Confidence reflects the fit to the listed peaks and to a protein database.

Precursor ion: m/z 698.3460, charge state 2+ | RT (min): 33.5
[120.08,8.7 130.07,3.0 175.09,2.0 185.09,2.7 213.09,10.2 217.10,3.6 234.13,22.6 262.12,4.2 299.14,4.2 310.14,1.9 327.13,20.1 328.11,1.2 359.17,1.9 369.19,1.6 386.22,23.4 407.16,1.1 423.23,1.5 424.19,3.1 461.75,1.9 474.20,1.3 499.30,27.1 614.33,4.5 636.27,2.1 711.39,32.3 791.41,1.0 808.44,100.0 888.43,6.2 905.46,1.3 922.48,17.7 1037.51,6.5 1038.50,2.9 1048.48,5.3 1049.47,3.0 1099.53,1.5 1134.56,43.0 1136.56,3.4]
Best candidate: NFPDNPPDIPGGR (almost certain)
Mods: none; Chemical formula: C61H90N18O20; Calculated mass: 1394.6579 Da; Mass error: +14.0 ppm; Backbone bonds with an ion: 8 of 12; Neutral mass: 1394.677 Da; Cleavage: one end was not made by the enzyme; Residues whose order the peaks leave open: N1-F2, P10-R13
Assignments: 386.22 = y4 | 499.30 = y5 | 614.33 = y6 | 711.39 = y7 | 808.44 = y8 | 922.48 = y9 | 461.75 = y9(2+) | 1037.51 = y10 | 1134.56 = y11 | 262.12 = b2 | 359.17 = b3 | 474.20 = b4 | 369.19 = y4-NH3 | 791.41 = y8-NH3 | 905.46 = y9-NH3 | 234.13 = a2 | 185.09 = PD-CO internal | 213.09 = PD internal | 310.14 = PPD internal | 327.13 = PDN internal | 423.23 = PPDI internal | 424.19 = PDNP internal | 636.27 = PDNPPD internal | 120.08 = imm F

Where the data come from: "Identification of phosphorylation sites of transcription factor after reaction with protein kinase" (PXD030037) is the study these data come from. The sample material stems from Malus domestica. Sample conditions: extract: in-gel chymotrypsin digest. Proteolytic enzyme: chymotrypsin. Instrument = Q Exactive.